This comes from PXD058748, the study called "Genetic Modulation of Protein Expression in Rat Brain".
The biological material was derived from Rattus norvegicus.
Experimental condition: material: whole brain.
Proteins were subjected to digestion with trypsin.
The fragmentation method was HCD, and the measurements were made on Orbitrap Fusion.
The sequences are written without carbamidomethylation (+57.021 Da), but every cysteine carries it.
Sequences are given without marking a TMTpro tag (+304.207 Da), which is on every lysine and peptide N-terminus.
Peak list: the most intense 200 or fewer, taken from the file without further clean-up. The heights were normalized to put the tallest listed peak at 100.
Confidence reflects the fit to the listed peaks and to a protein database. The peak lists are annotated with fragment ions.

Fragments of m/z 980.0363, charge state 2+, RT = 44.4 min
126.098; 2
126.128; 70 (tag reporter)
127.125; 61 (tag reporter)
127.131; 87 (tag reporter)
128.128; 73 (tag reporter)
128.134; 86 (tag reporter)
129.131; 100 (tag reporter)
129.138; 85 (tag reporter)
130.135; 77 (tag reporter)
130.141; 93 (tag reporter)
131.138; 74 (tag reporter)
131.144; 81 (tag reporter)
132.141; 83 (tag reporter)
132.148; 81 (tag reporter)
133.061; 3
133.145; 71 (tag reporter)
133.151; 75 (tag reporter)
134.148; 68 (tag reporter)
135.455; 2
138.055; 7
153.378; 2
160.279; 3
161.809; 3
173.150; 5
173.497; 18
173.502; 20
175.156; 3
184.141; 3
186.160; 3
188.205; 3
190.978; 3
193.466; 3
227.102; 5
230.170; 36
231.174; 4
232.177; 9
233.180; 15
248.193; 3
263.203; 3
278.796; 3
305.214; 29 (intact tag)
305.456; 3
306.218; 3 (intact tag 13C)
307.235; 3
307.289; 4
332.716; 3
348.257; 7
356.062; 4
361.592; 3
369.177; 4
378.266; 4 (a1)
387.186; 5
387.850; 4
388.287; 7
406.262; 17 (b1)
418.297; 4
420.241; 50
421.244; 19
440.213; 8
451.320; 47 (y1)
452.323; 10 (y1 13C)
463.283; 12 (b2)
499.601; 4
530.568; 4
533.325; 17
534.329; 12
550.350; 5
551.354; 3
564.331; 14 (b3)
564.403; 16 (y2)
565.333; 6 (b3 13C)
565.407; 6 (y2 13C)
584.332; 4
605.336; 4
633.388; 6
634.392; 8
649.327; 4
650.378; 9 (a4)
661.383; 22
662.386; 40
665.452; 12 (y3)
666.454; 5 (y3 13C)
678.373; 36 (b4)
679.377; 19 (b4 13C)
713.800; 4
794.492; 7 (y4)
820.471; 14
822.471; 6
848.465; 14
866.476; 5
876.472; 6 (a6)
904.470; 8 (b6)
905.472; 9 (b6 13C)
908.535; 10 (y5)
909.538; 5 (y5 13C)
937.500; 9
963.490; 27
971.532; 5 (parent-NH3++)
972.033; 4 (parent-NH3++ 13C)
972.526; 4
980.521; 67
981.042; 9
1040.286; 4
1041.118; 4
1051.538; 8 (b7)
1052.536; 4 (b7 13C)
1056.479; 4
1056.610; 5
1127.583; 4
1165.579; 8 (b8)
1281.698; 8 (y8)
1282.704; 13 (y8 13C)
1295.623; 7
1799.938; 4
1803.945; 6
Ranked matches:
1) TGTNPEFNETLK | 99%
Modifications: only the fixed ones
Formula: C74[13C]14H141N17[15N]4O28
Monoisotopic mass: 1958.0606 Da
Error: -1.3 ppm
Bond coverage: 10 of 11
Protein: Synaptotagmin-like protein 5 (Sytl5, Q812E4)
Protein positions: 490-501
Protein's organism: Rattus norvegicus